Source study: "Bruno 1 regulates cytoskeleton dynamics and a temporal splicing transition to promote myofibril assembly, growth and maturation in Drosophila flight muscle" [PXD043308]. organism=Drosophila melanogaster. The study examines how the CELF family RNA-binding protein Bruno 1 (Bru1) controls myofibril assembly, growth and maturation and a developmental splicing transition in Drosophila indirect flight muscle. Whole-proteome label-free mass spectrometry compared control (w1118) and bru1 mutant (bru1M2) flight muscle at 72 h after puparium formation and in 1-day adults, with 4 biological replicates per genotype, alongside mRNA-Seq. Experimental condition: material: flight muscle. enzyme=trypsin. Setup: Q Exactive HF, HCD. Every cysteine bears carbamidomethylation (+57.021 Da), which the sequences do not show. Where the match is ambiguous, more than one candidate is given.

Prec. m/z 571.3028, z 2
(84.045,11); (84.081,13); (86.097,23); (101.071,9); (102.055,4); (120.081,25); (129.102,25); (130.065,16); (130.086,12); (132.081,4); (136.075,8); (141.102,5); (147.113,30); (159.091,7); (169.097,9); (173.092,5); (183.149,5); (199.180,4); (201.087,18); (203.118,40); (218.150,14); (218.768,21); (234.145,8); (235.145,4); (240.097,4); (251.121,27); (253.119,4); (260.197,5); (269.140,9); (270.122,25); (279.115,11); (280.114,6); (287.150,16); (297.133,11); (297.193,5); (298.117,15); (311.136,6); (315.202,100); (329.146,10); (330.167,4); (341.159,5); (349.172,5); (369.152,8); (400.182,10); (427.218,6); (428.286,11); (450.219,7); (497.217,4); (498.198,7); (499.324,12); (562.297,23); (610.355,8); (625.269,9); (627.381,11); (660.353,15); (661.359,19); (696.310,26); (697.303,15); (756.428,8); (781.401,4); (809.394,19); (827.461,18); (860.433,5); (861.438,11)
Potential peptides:
1. QWAEQALPAK (99%)
PTMs: none
Error: -1.5 ppm
Intensity explained: 61%
Bond coverage: 8 of 9
Ion assignments:
(84.045,11) [imm. E-H2O]; (84.081,13) [imm. K-NH3]; (86.097,23) [imm. L/I]; (101.071,9) [a1]; (102.055,4) [imm. E]; (120.081,25) [?]; (129.102,25) [y1-H2O]; (130.065,16) [?]; (130.086,12) [y1-NH3]; (132.081,4) [?]; (136.075,8) [?]; (141.102,5) [PA-CO internal]; (147.113,30) [y1]; (159.091,7) [imm. W]; (169.097,9) [PA internal]; (173.092,5) [AE-CO internal]; (183.149,5) [?]; (199.180,4) [?]; (201.087,18) [AE internal]; (203.118,40) [?]; (218.150,14) [y2]; (218.768,21) [?]; (234.145,8) [?]; (235.145,4) [?]; (240.097,4) [?]; (251.121,27) [?]; (253.119,4) [?]; (260.197,5) [?]; (269.140,9) [?]; (270.122,25) [?]; (279.115,11) [?]; (280.114,6) [?]; (287.150,16) [a2]; (297.133,11) [b2-H2O]; (297.193,5) [y3-H2O]; (298.117,15) [b2-NH3]; (311.136,6) [AEQ-H2O internal]; (315.202,100) [y3]; (329.146,10) [AEQ internal]; (330.167,4) [?]; (341.159,5) [?]; (349.172,5) [?]; (369.152,8) [b3-NH3]; (400.182,10) [AEQA internal]; (427.218,6) [?]; (428.286,11) [y4]; (450.219,7) [?]; (497.217,4) [b4-H2O]; (498.198,7) [b4-NH3]; (499.324,12) [y5]; (562.297,23) [parent-H2O²⁺]; (610.355,8) [y6-NH3]; (625.269,9) [b5-H2O]; (627.381,11) [y6]; (660.353,15) [?]; (661.359,19) [?]; (696.310,26) [b6-H2O]; (697.303,15) [?]; (756.428,8) [y7]; (781.401,4) [?]; (809.394,19) [b7-H2O]; (827.461,18) [y8]; (860.433,5) [?]; (861.438,11) [?]
Likely co-fragmented peptide: FMAEPITDSK (2+), giving y2 234.145, b2 279.115, y3 349.172, y4 450.219, y6 660.353, y8 860.433